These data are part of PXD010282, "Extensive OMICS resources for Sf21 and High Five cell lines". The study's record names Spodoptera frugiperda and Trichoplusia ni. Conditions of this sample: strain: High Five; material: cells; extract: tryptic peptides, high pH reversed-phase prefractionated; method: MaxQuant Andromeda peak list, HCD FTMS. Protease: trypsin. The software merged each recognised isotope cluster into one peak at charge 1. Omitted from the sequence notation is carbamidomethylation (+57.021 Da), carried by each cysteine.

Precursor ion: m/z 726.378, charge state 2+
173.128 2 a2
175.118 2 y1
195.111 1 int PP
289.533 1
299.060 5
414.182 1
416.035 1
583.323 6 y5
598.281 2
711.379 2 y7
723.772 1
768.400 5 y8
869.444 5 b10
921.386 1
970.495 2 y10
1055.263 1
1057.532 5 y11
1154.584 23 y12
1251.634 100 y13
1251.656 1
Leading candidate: SLPPSTTGGAPPVDR (99%)
Molecular formula: C62H102N18O22
Theoretical neutral mass: 1450.7416 Da
Explained intensity: 90%
Precursor neutral mass: 1450.741 Da
Order taken from the database: S1-L2, G9-A10, P11-D14